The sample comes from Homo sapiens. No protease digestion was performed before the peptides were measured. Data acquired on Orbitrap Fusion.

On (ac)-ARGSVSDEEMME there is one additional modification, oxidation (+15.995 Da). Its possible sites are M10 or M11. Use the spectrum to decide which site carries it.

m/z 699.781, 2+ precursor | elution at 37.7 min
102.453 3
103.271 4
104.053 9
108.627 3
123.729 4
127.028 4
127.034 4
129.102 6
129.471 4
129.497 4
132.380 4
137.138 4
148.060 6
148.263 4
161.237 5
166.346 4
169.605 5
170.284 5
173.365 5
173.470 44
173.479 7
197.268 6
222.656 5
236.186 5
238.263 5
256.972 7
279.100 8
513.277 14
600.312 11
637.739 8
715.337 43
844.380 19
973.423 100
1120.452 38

When tested against y2 at 279.100 and b10 at 1120.452, the placement at M10 holds and the placement at M11 does not. The residue carrying it is M10: (ac)-ARGSVSDEEM(ox)ME.

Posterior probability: 99%
Ion assignments: 148.06 [y1]; 279.10 [y2]; 513.28 [b5]; 600.31 [b6]; 715.34 [b7]; 844.38 [b8]; 973.42 [b9]; 1120.45 [b10]; 104.05 [immonium M]